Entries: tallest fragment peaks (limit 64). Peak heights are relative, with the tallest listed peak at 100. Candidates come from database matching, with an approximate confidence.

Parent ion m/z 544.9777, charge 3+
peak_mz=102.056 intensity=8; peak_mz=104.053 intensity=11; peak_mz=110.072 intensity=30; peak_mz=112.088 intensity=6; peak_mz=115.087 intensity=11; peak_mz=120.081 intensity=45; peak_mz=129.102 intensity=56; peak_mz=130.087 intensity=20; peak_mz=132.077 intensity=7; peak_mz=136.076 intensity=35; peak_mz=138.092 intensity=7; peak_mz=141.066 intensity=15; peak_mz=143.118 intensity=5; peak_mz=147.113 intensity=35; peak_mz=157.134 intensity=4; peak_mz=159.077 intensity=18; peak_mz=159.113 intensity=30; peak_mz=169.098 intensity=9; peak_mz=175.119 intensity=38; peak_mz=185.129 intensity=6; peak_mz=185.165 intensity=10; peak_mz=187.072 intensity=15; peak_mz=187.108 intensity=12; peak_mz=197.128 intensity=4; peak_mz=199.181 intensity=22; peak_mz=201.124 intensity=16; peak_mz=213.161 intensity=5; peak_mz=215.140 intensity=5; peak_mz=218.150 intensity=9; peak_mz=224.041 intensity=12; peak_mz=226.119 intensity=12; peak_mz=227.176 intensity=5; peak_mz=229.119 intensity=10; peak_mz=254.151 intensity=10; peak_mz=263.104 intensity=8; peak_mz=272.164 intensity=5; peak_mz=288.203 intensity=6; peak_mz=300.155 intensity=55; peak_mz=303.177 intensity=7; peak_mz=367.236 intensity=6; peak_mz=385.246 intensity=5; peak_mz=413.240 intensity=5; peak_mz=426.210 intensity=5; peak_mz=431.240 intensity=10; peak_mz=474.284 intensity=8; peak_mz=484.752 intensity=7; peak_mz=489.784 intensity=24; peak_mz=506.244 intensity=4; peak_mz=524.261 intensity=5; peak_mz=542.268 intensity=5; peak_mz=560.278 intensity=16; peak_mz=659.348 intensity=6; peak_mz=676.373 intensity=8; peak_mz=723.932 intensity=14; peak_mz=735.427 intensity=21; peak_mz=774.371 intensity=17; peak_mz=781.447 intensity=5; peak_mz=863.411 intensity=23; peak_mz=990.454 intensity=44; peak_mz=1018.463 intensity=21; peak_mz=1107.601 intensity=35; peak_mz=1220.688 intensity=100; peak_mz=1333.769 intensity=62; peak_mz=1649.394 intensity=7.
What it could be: {"ADLLIESRPVLHNR": 0.99}
Elemental formula: C71H121N23O21
Precursor mass error: +0.3 ppm
Intensity explained: 41%
Bond coverage: 8 of 13
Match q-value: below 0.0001
Taxon: Bacillus subtilis
Residues whose order the peaks leave open: S7-R8, P9-N13
Fragment assignments:
* 102.056 = immonium E
* 110.072 = immonium H
* 112.088 = immonium R-NH3
* 159.077 = a2
* 175.119 = y1
* 187.072 = b2
* 272.164 = a3
* 300.155 = b3
* 385.246 = a4
* 413.240 = b4
* 489.784 = y8++
* 723.932 = y12++
* 735.427 = y6
* 781.447 = y13++
* 1107.601 = y9
* 1220.688 = y10
* 1333.769 = y11

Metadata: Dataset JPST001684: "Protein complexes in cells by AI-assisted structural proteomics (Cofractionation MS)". Origin (species): Bacillus subtilis subsp. subtilis str. 168. Experimental condition: strain: 168. Cleavage enzyme: trypsin. Run on Q Exactive.